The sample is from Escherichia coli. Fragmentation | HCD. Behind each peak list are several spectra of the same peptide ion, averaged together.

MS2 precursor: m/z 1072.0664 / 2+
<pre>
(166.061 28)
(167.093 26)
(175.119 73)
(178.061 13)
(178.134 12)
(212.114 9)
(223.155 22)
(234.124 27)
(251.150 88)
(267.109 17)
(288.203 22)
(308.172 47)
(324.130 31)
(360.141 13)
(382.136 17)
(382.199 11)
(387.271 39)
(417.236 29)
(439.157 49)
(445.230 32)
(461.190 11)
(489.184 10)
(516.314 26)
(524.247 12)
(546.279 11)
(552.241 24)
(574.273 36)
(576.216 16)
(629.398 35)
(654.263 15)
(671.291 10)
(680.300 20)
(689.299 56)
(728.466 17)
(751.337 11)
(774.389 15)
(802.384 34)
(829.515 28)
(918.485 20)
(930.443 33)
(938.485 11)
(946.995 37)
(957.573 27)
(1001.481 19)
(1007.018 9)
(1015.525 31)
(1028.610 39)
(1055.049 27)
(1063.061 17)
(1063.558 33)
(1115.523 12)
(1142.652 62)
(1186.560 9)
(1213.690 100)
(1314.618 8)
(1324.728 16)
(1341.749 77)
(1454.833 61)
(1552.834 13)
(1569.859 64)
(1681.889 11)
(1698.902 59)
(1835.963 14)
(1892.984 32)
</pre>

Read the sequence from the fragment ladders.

A neutral mass of 2142.118 Da follows from the precursor at m/z 1072.0664 with charge 2+.

y ions read from the C-terminal end; the starting point is water plus a proton (19.018):
y1 175.119: +156.101 = R
y2 288.203: +113.084 = L/I
y3 387.271: +99.068 = V
y4 516.314: +129.043 = E
y5 629.398: +113.084 = L/I
y6 728.466: +99.068 = V
y7 829.515: +101.049 = T
y8 957.573: +128.058 = Q
y9 1028.610: +71.037 = A
y10 1142.652: +114.042 = N
y11 1213.690: +71.038 = A
y12 1341.749: +128.059 = Q
y13 1454.833: +113.084 = L/I
y14 1569.859: +115.026 = D
y15 1698.902: +129.043 = E
y16 1835.963: +137.061 = H
y17 1892.984: +57.021 = G
Going from the last y ion to the whole peptide (MH+): 250.14 = possibly H + L/I

The b series is read from the N-terminus and starts from a proton (1.007):
b2 251.150: +250.143 = possibly H + L/I
b3 308.172: +57.022 = G
b4 445.230: +137.058 = H
b5 574.273: +129.043 = E
b6 689.299: +115.026 = D
b7 802.384: +113.085 = L/I
b8 930.443: +128.059 = Q
b9 1001.481: +71.038 = A
b10 1115.523: +114.042 = N
b11 1186.560: +71.037 = A
b12 1314.618: +128.058 = Q

Together the steps give [gap 250.143]GHEDLQANAQTVLEVLR, with each open stretch written as its mass. Any L could be I.

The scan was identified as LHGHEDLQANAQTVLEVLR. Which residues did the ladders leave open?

250.143 Da is LH, whose residues add up to 250.143.
Its calculated mass is 2142.118 Da, and the precursor gives 2142.118.

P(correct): 99%
Ion assignments:
y1: 175.12
y2: 288.20
y3: 387.27
y4: 516.31
y5: 629.40
y6: 728.47
y7: 829.52
y8: 957.57
y9: 1028.61
y10: 1142.65
y11: 1213.69
y12: 1341.75
y13: 1454.83
y14: 1569.86
y15: 1698.90
y16: 1835.96
y16^2+: 918.49
y17: 1892.98
y17^2+: 947.00
y18^2+: 1015.53
b2: 251.15
b3: 308.17
b4: 445.23
b5: 574.27
b6: 689.30
b7: 802.38
b8: 930.44
b9: 1001.48
b10: 1115.52
b11: 1186.56
b12: 1314.62
y12-NH3: 1324.73
y14-NH3: 1552.83
y15-NH3: 1681.89
y17-NH3^2+: 938.49
y18-NH3^2+: 1007.02
b6-H2O: 671.29
a2: 223.16
a4: 417.24
a5: 546.28
a7: 774.39
precursor-H2O^2+: 1063.06
precursor-NH3^2+: 1063.56
internal HE: 267.11
internal GHE: 324.13
internal HED: 382.14
internal GHED: 439.16
internal HGHE: 461.19